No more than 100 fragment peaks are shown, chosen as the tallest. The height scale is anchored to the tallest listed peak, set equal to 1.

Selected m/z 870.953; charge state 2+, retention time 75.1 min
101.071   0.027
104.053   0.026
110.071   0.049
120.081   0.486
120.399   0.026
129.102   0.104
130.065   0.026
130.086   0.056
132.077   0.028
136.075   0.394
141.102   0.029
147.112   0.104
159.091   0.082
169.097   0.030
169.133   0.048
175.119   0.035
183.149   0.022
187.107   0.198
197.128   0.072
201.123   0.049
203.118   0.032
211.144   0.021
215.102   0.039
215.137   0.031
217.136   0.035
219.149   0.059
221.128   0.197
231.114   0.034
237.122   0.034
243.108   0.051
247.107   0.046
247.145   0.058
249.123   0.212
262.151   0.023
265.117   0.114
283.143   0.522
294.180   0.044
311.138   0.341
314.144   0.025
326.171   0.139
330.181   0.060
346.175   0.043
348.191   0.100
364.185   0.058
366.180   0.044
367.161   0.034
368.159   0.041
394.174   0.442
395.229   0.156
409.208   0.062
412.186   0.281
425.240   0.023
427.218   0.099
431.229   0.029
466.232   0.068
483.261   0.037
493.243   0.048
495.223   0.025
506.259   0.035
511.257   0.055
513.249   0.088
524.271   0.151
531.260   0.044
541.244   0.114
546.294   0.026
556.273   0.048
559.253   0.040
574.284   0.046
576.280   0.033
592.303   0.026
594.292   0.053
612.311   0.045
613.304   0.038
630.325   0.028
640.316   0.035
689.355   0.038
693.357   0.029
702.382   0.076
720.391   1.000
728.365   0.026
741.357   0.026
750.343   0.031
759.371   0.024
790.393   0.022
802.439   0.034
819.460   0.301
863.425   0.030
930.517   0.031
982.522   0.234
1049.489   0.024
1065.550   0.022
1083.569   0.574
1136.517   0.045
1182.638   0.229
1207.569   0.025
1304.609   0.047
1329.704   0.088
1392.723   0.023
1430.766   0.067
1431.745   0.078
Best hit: FYTFVTYVPVE[Methyl]SFK
Match confidence: 45%
Measured neutral mass: 1739.891 Da
Fragment annotation:
720.391	y6+
1083.569	y9+
283.143	a2+
120.081	Imm-F
394.174	b3-H2O+
136.075	Imm-Y
311.138	b2+
819.460	y7+
412.186	b3+
982.522	y8+
1182.638	y10+
249.123	int TF
221.128	int TF-CO
524.271	y4+
265.117	int YT
541.244	b4-H2O+
129.102	y1-H2O+
147.112	y1+
348.191	int TFV
427.218	int PVE[Methyl]S
1329.704	y11+
702.382	y6-H2O+
197.128	int VP
330.181	int TFV-H2O
219.149	int FV-CO
364.185	y3-NH3+
247.145	int FV
130.086	y1-NH3+
511.257	int YTFV
201.123	int VT
169.133	int VP-CO
574.284	int PVE[Methyl]SF
247.107	int YT-H2O
531.260	a4+
294.180	y2+
559.253	b4+
506.259	y4-H2O+
640.316	b5-H2O+
237.122	int YT-CO
802.439	y7-NH3+
231.114	int TF-H2O
741.357	b6-H2O+
759.371	b6+
1065.550	y9-H2O+

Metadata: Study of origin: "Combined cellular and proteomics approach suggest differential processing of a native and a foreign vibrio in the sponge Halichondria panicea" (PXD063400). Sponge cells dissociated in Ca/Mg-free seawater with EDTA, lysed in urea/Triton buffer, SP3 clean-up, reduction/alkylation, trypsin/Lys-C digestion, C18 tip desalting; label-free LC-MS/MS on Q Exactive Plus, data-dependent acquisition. Conditions of this sample: organism: Halichondria panicea; material: dissociated sponge cells. Peptides were generated by digestion with trypsin. These are HCD spectra acquired on Q Exactive Plus.